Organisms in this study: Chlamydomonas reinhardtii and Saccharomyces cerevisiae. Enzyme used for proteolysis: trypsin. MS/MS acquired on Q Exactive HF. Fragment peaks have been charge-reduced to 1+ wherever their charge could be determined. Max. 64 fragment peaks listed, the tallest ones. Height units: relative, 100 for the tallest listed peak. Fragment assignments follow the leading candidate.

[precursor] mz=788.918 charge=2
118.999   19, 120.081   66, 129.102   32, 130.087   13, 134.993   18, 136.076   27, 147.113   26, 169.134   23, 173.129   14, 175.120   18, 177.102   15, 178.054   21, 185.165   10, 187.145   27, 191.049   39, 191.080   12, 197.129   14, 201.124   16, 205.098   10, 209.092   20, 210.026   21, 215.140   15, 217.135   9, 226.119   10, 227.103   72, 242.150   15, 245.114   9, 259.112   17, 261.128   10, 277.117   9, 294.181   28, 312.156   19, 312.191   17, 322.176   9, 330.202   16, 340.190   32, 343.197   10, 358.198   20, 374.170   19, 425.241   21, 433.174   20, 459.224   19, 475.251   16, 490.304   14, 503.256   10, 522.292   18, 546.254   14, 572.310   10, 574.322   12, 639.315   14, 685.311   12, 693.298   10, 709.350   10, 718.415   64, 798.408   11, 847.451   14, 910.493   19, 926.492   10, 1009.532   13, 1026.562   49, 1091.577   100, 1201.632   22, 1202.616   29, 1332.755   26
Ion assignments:
F immonium 120.081
y(1)-H2O 129.102
y(1)-NH3 130.087
y(1) 147.113
b(2)-H2O 227.103
b(2) 245.114
y(2) 294.181
internal PVD 312.156
a(3) 330.202
b(3)-H2O 340.190
internal TIQ 343.197
b(3) 358.198
internal PFE 374.170
internal PVDL 425.241
y(4) 522.292
internal PVDLF 572.310
y(6) 718.415
y(7) 847.451
y(9) 1091.577
y(10)-H2O 1201.632
y(10)-NH3 1202.616
Rank 1: [Acetyl]-TTIQPFEPVDLFK [very strong, 99%]
Modified residues: acetylation on the N-terminus; Formula: C75H113N15O22; Calculated monoisotopic mass: 1575.8185 Da; Share of listed intensity explained: 47%; Backbone bonds with an ion: 8 of 12; Measured neutral mass: 1575.821 Da